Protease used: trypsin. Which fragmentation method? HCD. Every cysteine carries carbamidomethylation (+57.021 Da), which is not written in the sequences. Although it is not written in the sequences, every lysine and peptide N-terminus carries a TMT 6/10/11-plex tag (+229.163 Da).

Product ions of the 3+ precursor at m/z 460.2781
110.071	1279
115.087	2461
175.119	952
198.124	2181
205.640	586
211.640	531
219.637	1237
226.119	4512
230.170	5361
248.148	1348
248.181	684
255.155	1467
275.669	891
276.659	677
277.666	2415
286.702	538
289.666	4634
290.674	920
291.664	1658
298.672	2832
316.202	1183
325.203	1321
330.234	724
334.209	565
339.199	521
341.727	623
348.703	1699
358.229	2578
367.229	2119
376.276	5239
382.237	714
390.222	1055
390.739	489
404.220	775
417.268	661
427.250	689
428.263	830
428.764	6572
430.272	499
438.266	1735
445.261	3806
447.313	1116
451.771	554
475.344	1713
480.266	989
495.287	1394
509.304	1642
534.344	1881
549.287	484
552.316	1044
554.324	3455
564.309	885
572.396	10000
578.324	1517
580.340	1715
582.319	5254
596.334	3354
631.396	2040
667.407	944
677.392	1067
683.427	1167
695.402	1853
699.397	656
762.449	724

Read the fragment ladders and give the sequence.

Since the precursor at m/z 460.2781 has charge 3+, its neutral mass is 1377.812 Da.

The y series goes from the C-terminus, and its starting value is water plus a proton (19.018):
y1 376.276: +357.258 = K(+229.16)
y2 475.344: +99.068 = V
y3 572.396: +97.052 = P
Delta (MH+ - last y): 806.42 = a gap of unknown composition

b series, N-terminal residue first, counted from a proton (1.007):
b1 358.229: +357.222 = Q with the terminal +229.16
b2 445.261: +87.032 = S
b3 582.319: +137.058 = H

Given the precursor mass, the b ion at 582.319 and the y ion at 572.396 break bonds that are 225.11 apart: a gap that may be P + Q (this step gives no order)

Reading, N- to C-terminus: QSH{225.11}PVK (unresolved stretches are given as masses).

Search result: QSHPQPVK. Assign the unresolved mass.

The gap of 225.11 is PQ, calculated 225.111.
Its calculated mass is 1377.813 Da, and the precursor gives 1377.812.

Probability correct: 99%
Fragment matches: 110.071 (Imm-H), 230.170 (cleaved tag), 286.702 (y_3^2+), 291.664 (b_3^2+), 330.234 (a_1), 358.229 (b_1), 376.276 (y_1), 404.220 (b_5^2+), 417.268 (a_2), 427.250 (b_2-H2O), 445.261 (b_2), 475.344 (y_2), 554.324 (a_3), 564.309 (b_3-H2O), 572.396 (y_3), 582.319 (b_3), 683.427 (y_4-NH3)